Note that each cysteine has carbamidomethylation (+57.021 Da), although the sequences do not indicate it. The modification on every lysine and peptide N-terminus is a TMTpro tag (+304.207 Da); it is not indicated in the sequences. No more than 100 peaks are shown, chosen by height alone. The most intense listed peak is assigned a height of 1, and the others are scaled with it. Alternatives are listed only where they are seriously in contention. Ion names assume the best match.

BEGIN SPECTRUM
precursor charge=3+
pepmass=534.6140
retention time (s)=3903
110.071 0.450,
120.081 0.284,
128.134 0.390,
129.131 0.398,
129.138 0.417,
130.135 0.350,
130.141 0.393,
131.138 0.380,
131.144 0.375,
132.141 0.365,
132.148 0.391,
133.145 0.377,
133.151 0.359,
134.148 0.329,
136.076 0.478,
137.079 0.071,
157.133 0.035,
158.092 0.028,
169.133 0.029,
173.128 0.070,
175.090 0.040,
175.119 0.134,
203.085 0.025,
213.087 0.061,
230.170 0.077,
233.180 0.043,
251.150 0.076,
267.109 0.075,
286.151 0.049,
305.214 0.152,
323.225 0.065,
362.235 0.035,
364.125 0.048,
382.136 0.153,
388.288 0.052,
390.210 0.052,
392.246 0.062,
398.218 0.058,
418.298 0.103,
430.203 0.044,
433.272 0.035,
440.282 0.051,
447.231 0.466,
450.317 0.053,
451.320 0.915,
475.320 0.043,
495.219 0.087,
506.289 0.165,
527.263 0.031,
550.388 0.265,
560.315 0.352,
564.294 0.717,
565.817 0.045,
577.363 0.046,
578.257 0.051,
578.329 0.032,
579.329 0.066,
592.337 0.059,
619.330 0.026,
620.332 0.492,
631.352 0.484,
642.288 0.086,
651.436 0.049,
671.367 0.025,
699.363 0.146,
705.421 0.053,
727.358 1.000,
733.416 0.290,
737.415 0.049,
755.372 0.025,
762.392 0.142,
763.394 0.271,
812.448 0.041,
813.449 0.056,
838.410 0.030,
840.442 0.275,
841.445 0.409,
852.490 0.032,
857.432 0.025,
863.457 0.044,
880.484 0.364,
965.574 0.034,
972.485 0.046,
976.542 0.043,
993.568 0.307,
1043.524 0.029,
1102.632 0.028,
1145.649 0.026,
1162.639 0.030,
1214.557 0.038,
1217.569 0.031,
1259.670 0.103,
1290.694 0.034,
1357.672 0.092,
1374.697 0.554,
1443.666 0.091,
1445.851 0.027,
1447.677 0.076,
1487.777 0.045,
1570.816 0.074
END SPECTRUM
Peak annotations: y1+ at 175.119, y3+ at 390.210, y4+ at 447.231, y5+ at 560.315, y6+ at 631.352, y7+ at 762.392, b1+ at 362.235, b3+ at 564.294, b4+ at 727.358, b5+ at 840.442, y1-NH3+ at 158.092, y2-NH3+ at 286.151, y4-NH3+ at 430.203, a4+ at 699.363, a5+ at 812.448, imm. Y at 136.076, whole tag at 305.214, tag reporter at 128.134, tag reporter at 129.131, tag reporter at 129.138, tag reporter at 130.135, tag reporter at 130.141, tag reporter at 131.138, tag reporter at 131.144, tag reporter at 132.141, tag reporter at 132.148, tag reporter at 133.145, tag reporter at 133.151, tag reporter at 134.148, imm. Y M+1 at 137.079
Suggested sequence: GSDYLMALGSQR
Certainty: 99%
Next best: none close
Mods: only the fixed ones | Chemical formula: C62[13C]7H113N17[15N]2O22S | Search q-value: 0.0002

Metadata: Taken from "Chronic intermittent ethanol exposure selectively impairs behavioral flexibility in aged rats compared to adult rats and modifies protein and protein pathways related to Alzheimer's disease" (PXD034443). The analysed material came from Rattus norvegicus. The sample: material: hippocampus; time: aged (70 weeks old at start); tmt mix: ethanol gavage and water gavage rats; fraction: 17. For digestion, trypsin was used. Run on Q Exactive HF.